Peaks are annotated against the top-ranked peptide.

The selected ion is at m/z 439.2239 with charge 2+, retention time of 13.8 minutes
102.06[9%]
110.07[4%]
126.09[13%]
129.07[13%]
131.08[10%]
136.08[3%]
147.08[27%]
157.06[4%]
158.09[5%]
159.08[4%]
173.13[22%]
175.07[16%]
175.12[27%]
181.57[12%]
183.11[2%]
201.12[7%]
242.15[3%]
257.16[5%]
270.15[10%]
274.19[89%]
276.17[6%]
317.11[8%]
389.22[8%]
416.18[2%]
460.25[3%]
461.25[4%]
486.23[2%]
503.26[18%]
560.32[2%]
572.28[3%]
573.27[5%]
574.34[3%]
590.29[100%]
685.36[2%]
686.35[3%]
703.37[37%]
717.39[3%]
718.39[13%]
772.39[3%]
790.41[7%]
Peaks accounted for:
  175.12 y1
  274.19 y2
  389.22 y3
  503.26 y4
  590.29 y5
  703.37 y6
  790.41 y7
  175.07 b2
  158.09 y1-NH3
  257.16 y2-NH3
  486.23 y4-NH3
  572.28 y5-H2O
  573.27 y5-NH3
  685.36 y6-H2O
  686.35 y6-NH3
  772.39 y7-H2O
  157.06 b2-H2O
  270.15 b3-H2O
  147.08 a2
  173.13 int. SL-CO
  183.11 int. SL-H2O
  201.12 int. SL
  317.11 int. SND
  416.18 int. SNDV
Candidate: SSLSNDVR (prob. 0.99)
Formula: C34H60N12O15; Precursor error: +3.6 ppm; Intensity explained: 80%; From protein: ADP-ribosylation factor guanine nucleotide-exchange factor SEC7 (SEC7, P11075); Protein positions: 779-786; Species: Saccharomyces cerevisiae; Residues whose order the peaks leave open: none

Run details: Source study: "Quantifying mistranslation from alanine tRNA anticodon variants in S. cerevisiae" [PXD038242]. The sample derives from Saccharomyces cerevisiae. Recorded for this sample: material: cells; medium: medium lacking leucine and uracil. Protease: trypsin. Instrument: Orbitrap Eclipse; fragmentation: HCD.